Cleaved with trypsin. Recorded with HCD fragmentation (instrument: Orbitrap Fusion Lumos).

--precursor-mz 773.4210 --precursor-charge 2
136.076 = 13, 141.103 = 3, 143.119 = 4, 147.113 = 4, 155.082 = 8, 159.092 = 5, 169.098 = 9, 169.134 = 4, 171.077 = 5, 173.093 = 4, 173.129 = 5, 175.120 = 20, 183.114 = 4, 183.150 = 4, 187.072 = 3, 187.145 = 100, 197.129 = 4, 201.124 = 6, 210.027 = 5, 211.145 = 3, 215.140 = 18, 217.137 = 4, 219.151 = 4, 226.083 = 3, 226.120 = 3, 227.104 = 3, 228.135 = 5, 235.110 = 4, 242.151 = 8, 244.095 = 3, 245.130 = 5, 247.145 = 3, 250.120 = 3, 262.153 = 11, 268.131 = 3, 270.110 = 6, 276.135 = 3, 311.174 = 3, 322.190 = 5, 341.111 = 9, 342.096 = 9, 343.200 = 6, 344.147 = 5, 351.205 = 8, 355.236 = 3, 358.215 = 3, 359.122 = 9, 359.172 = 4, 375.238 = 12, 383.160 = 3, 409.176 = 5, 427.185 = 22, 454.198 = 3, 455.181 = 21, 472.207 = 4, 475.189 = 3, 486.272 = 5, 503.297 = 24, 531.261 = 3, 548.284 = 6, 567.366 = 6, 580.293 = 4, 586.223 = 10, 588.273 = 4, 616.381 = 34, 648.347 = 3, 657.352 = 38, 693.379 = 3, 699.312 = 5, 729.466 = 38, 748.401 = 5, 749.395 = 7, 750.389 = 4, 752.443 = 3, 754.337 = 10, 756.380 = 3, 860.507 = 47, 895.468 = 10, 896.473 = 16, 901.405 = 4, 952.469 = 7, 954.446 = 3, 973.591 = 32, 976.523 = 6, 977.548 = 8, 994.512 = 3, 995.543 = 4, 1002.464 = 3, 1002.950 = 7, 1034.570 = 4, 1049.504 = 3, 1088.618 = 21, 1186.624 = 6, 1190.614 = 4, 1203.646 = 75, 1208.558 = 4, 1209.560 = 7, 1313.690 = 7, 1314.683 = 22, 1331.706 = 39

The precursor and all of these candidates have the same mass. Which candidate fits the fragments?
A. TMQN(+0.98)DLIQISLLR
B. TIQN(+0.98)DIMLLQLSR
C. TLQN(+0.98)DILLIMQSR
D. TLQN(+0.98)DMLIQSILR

Final answer: B, TIQN(+0.98)DIMLLQLSR.

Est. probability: 99%
Fragment annotation:
173.129	internal-LS-CO
175.120	y1
183.114	internal-LS-H2O
187.145	a2
197.129	b2-H2O
201.124	internal-LS
215.140	b2
242.151	internal-IQ
244.095	internal-QN(+0.98)
262.153	y2
343.200	b3
344.147	internal-N(+0.98)DI
355.236	internal-LLQ
358.215	internal-IML
359.122	internal-QN(+0.98)D
375.238	y3
472.207	internal-IQN(+0.98)D
475.189	internal-N(+0.98)DIM
486.272	y4-NH3
503.297	y4
616.381	y5
657.352	y11-H2O^2
729.466	y6
860.507	y7
973.591	y8
1088.618	y9
1186.624	y10-NH3
1203.646	y10
1313.690	y11-H2O
1314.683	y11-NH3
1331.706	y11